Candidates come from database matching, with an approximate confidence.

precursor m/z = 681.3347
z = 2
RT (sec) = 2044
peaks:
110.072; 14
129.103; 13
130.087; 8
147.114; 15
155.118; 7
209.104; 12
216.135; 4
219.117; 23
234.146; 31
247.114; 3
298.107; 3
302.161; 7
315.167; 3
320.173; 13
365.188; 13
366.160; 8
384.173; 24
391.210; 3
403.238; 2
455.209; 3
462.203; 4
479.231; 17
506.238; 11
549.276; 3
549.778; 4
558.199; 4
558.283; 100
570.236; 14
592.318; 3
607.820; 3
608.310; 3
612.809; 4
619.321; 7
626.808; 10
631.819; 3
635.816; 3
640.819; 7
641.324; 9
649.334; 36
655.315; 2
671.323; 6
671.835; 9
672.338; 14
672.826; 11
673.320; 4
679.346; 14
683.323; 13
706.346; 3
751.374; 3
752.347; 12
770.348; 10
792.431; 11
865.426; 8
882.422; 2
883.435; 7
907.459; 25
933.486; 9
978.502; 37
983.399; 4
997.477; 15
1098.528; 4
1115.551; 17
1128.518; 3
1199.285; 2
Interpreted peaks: 110.072 imm(H); 129.103 y1-H2O; 130.087 y1-NH3; 147.114 y1; 209.104 int. HA; 216.135 y2-H2O; 219.117 a2; 234.146 y2; 247.114 b2; 315.167 int. SIN; 320.173 b3-CH4SO; 365.188 y3; 366.160 b3-H2O; 384.173 b3; 391.210 b4-CH4SO; 455.209 b4; 462.203 y4-NH3; 479.231 y4; 506.238 b5-CH4SO; 549.276 y10-H2O++; 549.778 y10-H2O++ isotope; 558.283 y10++; 570.236 b5; 592.318 y5; 607.820 y11++; 619.321 b6-CH4SO; 649.334 prec-CH4SO++; 672.338 prec-H2O++; 672.826 prec-NH3++; 679.346 y6; 683.323 b6; 752.347 b7-H2O; 770.348 b7; 792.431 y7; 865.426 b8-H2O; 883.435 b8; 907.459 y8; 933.486 b9-CH4SO; 978.502 y9; 997.477 b9; 1098.528 y10-NH3; 1115.551 y10; 1128.518 b10
Candidates, best first:
- M[Oxidation]VHADISINMSK - 0.99
Mods: oxidation on M1; Error: +5.1 ppm; Explained intensity: 86%; Cleavages seen: 11 of 11; Protein: Ectodysplasin-A (EDA, Q92838); Observed mass: 1360.655 Da; Order taken from the database: none

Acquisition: The sample material stems from Homo sapiens. The peptides come from proteins digested with trypsin. Fragmentation was carried out by HCD.